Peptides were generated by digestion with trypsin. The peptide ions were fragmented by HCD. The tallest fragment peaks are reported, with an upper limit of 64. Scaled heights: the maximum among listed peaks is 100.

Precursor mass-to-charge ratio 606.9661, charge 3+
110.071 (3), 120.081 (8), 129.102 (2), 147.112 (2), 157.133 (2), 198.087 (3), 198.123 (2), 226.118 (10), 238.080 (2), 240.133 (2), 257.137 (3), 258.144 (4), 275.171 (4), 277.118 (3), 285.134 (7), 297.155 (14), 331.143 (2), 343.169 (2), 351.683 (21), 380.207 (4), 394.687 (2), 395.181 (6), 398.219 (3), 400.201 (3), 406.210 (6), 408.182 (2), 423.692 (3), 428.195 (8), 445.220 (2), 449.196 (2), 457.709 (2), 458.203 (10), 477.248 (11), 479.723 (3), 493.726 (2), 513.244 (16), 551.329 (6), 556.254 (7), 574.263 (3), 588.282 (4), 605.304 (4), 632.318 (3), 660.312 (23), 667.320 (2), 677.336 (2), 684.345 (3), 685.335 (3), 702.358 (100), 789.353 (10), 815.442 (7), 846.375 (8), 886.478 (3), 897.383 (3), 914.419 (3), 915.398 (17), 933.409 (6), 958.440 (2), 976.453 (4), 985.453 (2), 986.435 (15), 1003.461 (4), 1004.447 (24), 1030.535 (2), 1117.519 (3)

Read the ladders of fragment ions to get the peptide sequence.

The precursor has m/z 606.9661 and charge 3+, which gives a neutral mass of 1817.876 Da.

y series, read from the C-terminus, starting from water plus a proton (19.018):
y1 147.112: +128.094 = K
y2 275.171: +128.059 = Q
y3 406.210: +131.039 = M
y4 477.248: +71.038 = A
y5 605.304: +128.056 = Q
y6 702.358: +97.054 = P
y7 815.442: +113.084 = L/I
y8 886.478: +71.036 = A
y10 1030.535: +144.057 = a gap that fits G + S (order open)
Delta (MH+ - last y): 788.35 = an unread stretch

The b ladder begins at 1.007 (a proton) and is read from the N-terminus:
b2 285.134: +284.127 = a gap that fits F + H (order open)
b3 398.219: +113.085 = L/I
b4 513.244: +115.025 = D
b5 660.312: +147.068 = F
b6 789.353: +129.041 = maybe E
b7 846.375: +57.022 = G
b8 933.409: +87.034 = S
b9 1004.447: +71.038 = A
b10 1117.519: +113.072 = L/I

These steps get as far as <gap 284.127>LDF<gap 129.041>GSALPQAMQK, leaving the gaps open. L stands for leucine or isoleucine, which have the same mass.

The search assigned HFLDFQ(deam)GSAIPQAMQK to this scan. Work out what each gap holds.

284.127 Da is HF, whose residues add up to 284.127.
129.041 Da is Q(deam), whose residues add up to 129.043.
Its calculated mass is 1817.877 Da, and the precursor gives 1817.876.

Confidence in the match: confident
Peak annotations:
m/z 147.11: y1
m/z 275.17: y2
m/z 406.21: y3
m/z 477.25: y4
m/z 605.30: y5
m/z 702.36: y6
m/z 351.68: y6++
m/z 815.44: y7
m/z 886.48: y8
m/z 1030.54: y10
m/z 285.13: b2
m/z 398.22: b3
m/z 513.24: b4
m/z 660.31: b5
m/z 789.35: b6
m/z 395.18: b6++
m/z 846.38: b7
m/z 423.69: b7++
m/z 933.41: b8
m/z 1004.45: b9
m/z 1117.52: b10
m/z 129.10: y1-H2O
m/z 258.14: y2-NH3
m/z 588.28: y5-NH3
m/z 685.34: y6-NH3
m/z 343.17: y6-NH3++
m/z 380.21: b3-H2O
m/z 915.40: b8-H2O
m/z 458.20: b8-H2O++
m/z 986.44: b9-H2O
m/z 257.14: a2
m/z 632.32: a5
m/z 976.45: a9
m/z 198.12: internal PQ-CO
m/z 226.12: internal PQ
m/z 277.12: internal FQ(deam)
m/z 297.16: internal PQA
m/z 331.14: internal QAM
m/z 428.20: internal PQAM
m/z 556.25: internal PQAMQ
m/z 110.07: Imm-H
m/z 120.08: Imm-F